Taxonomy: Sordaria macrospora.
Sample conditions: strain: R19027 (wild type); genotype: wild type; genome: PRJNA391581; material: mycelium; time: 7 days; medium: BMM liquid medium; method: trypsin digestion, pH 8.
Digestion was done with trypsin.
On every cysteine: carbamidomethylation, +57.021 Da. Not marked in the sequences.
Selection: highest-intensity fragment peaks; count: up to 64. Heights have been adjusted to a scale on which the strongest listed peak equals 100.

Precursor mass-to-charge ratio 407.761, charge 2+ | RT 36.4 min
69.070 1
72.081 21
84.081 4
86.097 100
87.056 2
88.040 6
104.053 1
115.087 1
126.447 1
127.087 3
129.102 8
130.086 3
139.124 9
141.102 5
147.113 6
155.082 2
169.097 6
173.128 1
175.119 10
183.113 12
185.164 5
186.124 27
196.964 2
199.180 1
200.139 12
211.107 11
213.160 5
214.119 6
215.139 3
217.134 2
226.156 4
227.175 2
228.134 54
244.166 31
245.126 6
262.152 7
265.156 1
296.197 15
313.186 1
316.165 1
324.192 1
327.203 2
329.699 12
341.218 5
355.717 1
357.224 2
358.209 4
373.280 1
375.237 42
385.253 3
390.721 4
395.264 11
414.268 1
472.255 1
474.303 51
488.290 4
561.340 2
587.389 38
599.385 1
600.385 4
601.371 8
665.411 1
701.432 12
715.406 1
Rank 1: LNIVISR, probability 99%
Modifications: none | Monoisotopic mass: 813.5072 Da | Matched intensity: 64% | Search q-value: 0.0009 | Protein match: Dihydrofolate reductase (SMACR_00145, A0A8S8ZHK4) | Species: Sordaria macrospora | Precursor neutral mass: 813.507 Da
Identified fragments:
86.097: imm. L/I
228.134: b2
474.303: y4
375.237: y3
587.389: y5
72.081: imm. V
200.139: a2
701.432: y6
211.107: b2-NH3
175.119: y1
262.152: y2
245.126: y2-NH3
341.218: b3
213.160: internal-IV
185.164: internal-IV-CO
358.209: y3-NH3
87.056: imm. N
327.203: internal-NIV
357.224: y3-H2O
324.192: b3-NH3